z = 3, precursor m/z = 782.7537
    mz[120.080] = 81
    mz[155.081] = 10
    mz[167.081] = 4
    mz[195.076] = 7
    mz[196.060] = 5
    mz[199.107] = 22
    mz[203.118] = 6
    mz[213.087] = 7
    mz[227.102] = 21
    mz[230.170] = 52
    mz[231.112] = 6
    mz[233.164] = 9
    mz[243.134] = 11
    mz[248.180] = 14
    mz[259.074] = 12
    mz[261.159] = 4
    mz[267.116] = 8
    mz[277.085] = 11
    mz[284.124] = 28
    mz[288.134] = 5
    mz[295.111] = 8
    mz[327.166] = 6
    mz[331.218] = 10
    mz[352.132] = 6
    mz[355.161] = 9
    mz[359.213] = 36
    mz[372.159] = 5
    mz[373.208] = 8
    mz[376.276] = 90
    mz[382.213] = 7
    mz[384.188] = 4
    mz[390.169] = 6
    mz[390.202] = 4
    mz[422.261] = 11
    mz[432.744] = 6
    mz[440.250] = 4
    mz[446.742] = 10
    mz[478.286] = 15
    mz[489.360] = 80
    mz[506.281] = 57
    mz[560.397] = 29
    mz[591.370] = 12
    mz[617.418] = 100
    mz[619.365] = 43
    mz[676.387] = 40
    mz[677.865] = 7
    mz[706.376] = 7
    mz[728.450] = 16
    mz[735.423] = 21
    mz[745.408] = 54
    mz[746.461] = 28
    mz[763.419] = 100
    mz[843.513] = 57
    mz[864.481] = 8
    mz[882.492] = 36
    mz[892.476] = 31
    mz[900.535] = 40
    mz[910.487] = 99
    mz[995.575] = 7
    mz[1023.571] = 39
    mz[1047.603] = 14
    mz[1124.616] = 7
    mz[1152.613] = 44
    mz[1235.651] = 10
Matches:
1) (tmt)-EFIGSFLEM(ox)FGPEGALK(tmt) (0.99)
Modifications: a TMT 6/10/11-plex tag on the N-terminus, oxidation on M9 and a TMT 6/10/11-plex tag on K17; Elemental formula: C104[13C]8H170N20[15N]2O30S; Monoisotopic mass: 2345.2383 Da; Error: +0.4 ppm; Matched intensity: 92%; Backbone bonds with an ion: 16 of 16; From protein: Choline-phosphate cytidylyltransferase A (Pcyt1a, P19836); Residues: 284-300; Protein's organism: Rattus norvegicus; Neutral mass: 2345.239 Da; Order not shown by the fragments: none
Ions assigned: y1 +K(tmt) (376.276), y2 +L (489.360), y3 +A (560.397), y4 +G (617.418), y5 +E (746.461), y6 +P (843.513), y6++ (422.261), y7 +G (900.535), y8 +F (1047.603), b1 +(tmt)-E (359.213), b2 +F (506.281), b3 +I (619.365), b4 +G (676.387), b5 +S (763.419), b6 +F (910.487), b7 +L (1023.571), b8 +E (1152.613), y5-H2O (728.450), b5-H2O (745.408), b6-H2O (892.476), b9-CH4SO (1235.651), a1 (331.218), a2 (478.286), a3 (591.370), a5 (735.423), a6 (882.492), a7 (995.575), a8 (1124.616), GP internal (155.081), PE-CO internal (199.107), PE internal (227.102), FI-CO internal (233.164), LE internal (243.134), EM(ox)-H2O internal (259.074), FI internal (261.159), M(ox)F-CO internal (267.116), EM(ox) internal (277.085), GPE internal (284.124), M(ox)F internal (295.111), M(ox)FG internal (352.132), PEGA internal (355.161), LEM(ox)-H2O internal (372.159), LEM(ox) internal (390.169), FLE internal (390.202), imm(F) (120.080), tag ion (230.170)

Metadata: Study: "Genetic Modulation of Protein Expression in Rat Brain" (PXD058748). The sample comes from Rattus norvegicus. Digestion protease: trypsin. The spectra come from Orbitrap Fusion, and fragmentation was by HCD.